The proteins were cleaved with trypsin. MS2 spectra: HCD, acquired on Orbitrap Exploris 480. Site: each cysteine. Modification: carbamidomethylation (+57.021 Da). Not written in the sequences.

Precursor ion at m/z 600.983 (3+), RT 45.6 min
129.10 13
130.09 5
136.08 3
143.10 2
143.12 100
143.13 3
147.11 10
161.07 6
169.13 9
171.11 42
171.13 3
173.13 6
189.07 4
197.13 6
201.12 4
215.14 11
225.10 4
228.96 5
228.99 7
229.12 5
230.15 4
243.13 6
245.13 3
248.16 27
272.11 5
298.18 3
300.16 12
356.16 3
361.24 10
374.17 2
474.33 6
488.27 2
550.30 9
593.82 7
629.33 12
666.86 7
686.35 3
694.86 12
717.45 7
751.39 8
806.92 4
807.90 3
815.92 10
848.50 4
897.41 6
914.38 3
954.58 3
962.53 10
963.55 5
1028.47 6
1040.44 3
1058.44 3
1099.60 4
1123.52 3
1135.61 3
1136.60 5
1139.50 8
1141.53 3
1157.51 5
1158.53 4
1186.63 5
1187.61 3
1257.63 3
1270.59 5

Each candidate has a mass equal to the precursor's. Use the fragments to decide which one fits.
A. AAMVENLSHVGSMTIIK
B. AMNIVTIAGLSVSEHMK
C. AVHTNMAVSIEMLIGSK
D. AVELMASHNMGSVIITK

The answer is D. Count of matched b and y ions: 3 for A, 1 for B, 3 for C and 18 for D.

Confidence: 0.99
Peak annotations: 147.11 = y1 +K, 248.16 = y2 +T, 361.24 = y3 +I, 474.33 = y4 +I, 717.45 = y7 +GSV, 848.50 = y8 +M, 962.53 = y9 +N, 1099.60 = y10 +H, 550.30 = y10^2, 1186.63 = y11 +S, 593.82 = y11^2, 629.33 = y12^2 +A, 694.86 = y13^2 +M, 751.39 = y14^2 +L, 815.92 = y15^2 +E, 171.11 = b2 +AV, 300.16 = b3 +E, 1141.53 = b11, 129.10 = y1-18, 130.09 = y1-17, 230.15 = y2-18, 686.35 = y13-17^2, 806.92 = y15-18^2, 143.12 = a2, 161.07 = int. MG-28, 189.07 = int. MG, 197.13 = int. IT-18, 201.12 = int. VE-28, 215.14 = int. IT, 225.10 = int. SH, 229.12 = int. VE, 243.13 = int. EL, 245.13 = int. LM, 356.16 = int. ELM-18, 374.17 = int. ELM